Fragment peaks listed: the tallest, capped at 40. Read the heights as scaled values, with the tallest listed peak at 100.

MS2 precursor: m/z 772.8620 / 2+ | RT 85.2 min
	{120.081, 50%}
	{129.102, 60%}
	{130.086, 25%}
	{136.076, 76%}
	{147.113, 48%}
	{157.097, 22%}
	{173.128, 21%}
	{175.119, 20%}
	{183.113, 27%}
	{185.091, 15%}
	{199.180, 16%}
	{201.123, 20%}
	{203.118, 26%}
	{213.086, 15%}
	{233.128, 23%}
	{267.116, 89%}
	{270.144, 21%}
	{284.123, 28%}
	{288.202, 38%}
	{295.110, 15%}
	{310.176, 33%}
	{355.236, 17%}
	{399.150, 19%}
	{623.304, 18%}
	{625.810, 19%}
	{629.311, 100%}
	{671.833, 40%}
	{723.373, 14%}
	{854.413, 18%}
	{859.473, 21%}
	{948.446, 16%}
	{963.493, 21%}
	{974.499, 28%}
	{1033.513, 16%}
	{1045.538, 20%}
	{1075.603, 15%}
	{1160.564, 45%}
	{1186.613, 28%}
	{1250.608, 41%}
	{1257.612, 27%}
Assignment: M[Oxidation]FPADLMQSLM[Oxidation]TK
Certainty: more likely than not, 70%
Also possible: M[Oxidation]FPADLM[Oxidation]QSLMTK - less likely, 15%
The peaks do not settle the modification site.
Organism: Dicentrarchus labrax
Precursor neutral mass: 1543.709 Da
Assignments for the leading candidate:
- 147.113: y_1
- 723.373: y_6
- 854.413: y_7
- 1250.608: y_11
- 625.810: y_11²⁺
- 295.110: b_2
- 129.102: y_1-H2O
- 130.086: y_1-NH3
- 1186.613: y_11-CH4SO
- 267.116: a_2
- 284.123: int(PAD)
- 120.081: immonium F

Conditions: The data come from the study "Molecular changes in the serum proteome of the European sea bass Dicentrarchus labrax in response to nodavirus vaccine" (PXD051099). Organism: Dicentrarchus labrax. The enzyme used for digestion was trypsin. The data come from Orbitrap Exploris 480.